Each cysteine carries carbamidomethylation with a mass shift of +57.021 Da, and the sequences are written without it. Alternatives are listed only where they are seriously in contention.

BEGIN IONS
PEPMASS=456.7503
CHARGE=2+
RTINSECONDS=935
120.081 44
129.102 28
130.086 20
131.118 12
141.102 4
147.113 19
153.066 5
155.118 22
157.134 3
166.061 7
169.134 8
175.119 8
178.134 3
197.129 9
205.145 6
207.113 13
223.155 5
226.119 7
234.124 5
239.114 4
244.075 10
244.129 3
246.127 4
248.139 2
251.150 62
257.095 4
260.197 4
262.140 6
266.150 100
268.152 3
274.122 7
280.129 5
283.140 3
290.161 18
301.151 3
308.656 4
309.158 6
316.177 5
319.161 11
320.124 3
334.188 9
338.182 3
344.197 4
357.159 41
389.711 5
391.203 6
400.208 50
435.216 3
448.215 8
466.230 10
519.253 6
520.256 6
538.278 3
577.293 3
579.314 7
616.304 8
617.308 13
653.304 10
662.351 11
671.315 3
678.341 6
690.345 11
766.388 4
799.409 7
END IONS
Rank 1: HLTDWIK
Estimated probability: 70%
Could also be: LHTDWIK [10%]; another sequence or form [20%]
Fragment assignments (first sequence):
129.102 → y1-H2O
130.086 → y1-NH3
147.113 → y1
223.155 → a2
251.150 → b2
260.197 → y2
334.188 → b3-H2O
653.304 → b5
662.351 → y5
766.388 → b6

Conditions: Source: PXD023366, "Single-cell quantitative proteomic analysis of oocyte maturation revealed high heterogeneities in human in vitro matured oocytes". Source species: Homo sapiens. Sample conditions: material: oocyte (single cell); time: metaphase II; treatment: in vitro maturation. Peptides were generated by digestion with trypsin. Fragmentation by HCD; spectra measured on Q Exactive HF.